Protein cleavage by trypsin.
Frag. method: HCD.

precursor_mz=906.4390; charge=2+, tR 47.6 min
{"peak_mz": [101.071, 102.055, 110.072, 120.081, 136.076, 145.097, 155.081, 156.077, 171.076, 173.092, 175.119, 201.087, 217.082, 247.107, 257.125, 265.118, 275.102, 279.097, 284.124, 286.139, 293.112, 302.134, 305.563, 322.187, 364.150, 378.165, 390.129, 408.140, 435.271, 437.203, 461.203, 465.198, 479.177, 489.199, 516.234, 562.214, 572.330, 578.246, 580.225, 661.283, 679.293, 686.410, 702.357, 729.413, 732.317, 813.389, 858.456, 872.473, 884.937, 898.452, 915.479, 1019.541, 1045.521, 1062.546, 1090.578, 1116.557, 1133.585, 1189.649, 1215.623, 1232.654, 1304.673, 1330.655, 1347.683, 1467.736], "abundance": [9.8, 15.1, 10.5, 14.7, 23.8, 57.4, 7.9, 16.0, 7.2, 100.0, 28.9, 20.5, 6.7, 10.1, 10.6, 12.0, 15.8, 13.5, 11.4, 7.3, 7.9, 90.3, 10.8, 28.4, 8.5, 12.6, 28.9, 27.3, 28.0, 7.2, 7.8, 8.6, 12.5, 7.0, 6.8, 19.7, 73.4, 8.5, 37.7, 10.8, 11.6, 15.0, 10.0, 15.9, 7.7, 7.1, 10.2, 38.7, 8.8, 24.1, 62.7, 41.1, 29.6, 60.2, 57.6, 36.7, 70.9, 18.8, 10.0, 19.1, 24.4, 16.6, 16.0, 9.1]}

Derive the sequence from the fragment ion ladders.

A precursor at m/z 906.4390 with charge 2+ means a neutral mass of 1810.863 Da.

y ions, from the C-terminus, starting at water plus a proton (19.018):
y1 175.119: +156.101 = R
y2 322.187: +147.068 = F
y3 435.271: +113.084 = L/I
y4 572.330: +137.059 = H
y5 729.413: +157.083 = R(+0.98)
y6 858.456: +129.043 = E
y7 915.479: +57.023 = G
y8 1062.546: +147.067 = F
y9 1133.585: +71.039 = A
y10 1232.654: +99.069 = V
y11 1347.683: +115.029 = D
Delta mass, final y ion to intact peptide (MH+): 464.19 = an unassigned stretch

From a start of one proton (1.007), the b ions read from the N-terminal end:
b2 173.092: +172.085 = perhaps A + T (order unknown)
b3 302.134: +129.042 = E
b4 465.198: +163.064 = Y
b5 580.225: +115.027 = D
b6 679.293: +99.068 = V

Together the steps give [gap 172.085]EYDVAFGER(+0.98)HLFR, with each open stretch written as its mass. Leu and Ile weigh the same, so both are written L.

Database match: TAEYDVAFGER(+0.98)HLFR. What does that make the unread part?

- TA: calculated 172.085, observed 172.085
Whole peptide: calculated 1810.864 Da, measured 1810.863.

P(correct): 90%
Matched peaks: 102.055 is E immonium | 110.072 is H immonium | 120.081 is F immonium | 136.076 is Y immonium | 145.097 is a2 | 155.081 is b2-H2O | 173.092 is b2 | 175.119 is y1 | 201.087 is internal AE | 265.118 is internal EY-CO | 275.102 is internal EY-H2O | 279.097 is internal YD | 284.124 is b3-H2O | 286.139 is internal DVA | 293.112 is internal EY | 302.134 is b3 | 322.187 is y2 | 364.150 is internal AEY | 378.165 is internal YDV | 390.129 is internal EYD-H2O | 408.140 is internal EYD | 435.271 is y3 | 437.203 is a4 | 465.198 is b4 | 479.177 is internal AEYD | 562.214 is b5-H2O | 572.330 is y4 | 580.225 is b5 | 661.283 is b6-H2O | 679.293 is b6 | 729.413 is y5 | 732.317 is b7-H2O | 858.456 is y6 | 898.452 is y7-NH3 | 915.479 is y7 | 1045.521 is y8-NH3 | 1062.546 is y8 | 1116.557 is y9-NH3 | 1133.585 is y9 | 1215.623 is y10-NH3 | 1232.654 is y10 | 1330.655 is y11-NH3 | 1347.683 is y11